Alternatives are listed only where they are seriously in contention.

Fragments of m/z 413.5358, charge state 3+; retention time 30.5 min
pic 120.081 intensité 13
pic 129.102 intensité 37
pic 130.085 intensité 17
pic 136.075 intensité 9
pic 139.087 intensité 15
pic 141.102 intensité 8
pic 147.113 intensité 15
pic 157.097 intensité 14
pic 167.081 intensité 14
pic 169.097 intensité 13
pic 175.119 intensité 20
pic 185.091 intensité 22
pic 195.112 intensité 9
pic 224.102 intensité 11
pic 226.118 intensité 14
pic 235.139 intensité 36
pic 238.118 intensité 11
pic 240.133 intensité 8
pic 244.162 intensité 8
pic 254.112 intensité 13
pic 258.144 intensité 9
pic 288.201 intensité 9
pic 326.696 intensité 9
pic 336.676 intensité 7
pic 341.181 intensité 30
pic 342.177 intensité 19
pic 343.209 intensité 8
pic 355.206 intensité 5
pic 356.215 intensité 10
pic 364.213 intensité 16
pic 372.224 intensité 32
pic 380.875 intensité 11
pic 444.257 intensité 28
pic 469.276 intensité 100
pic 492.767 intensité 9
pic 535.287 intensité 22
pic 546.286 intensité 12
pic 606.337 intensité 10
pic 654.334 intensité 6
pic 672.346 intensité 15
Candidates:
- S[Phospho]PSPALHPPQK (confidence 0.60)
- SPS[Phospho]PALHPPQK (confidence 0.40)
These differ only in where the modification sits.
Taxon: Homo sapiens
Measured neutral mass: 1237.586 Da
Fragment assignments under the best match: y1-H2O (129.102), y1-NH3 (130.085), int. PA-CO (141.102), y1 (147.113), int. PS-CO (157.097), b2-H3PO4 (167.081), int. PA (169.097), int. PS (185.091), int. PP (195.112), int. PQ (226.118), y4++ (235.139), b3-H3PO4 (254.112), y2-NH3 (258.144), b7-H3PO4++ (336.676), y3 (372.224), precursor-H3PO4+++ (380.875), y8++ (444.257), y4 (469.276), b6-H3PO4 (535.287), y5 (606.337), b7-H3PO4 (672.346)

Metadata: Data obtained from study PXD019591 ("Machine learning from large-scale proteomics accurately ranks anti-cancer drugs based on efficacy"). The sample comes from Homo sapiens. The sample: material: cancer cell line. Proteins were subjected to digestion with trypsin. Instrument: Q Exactive Plus.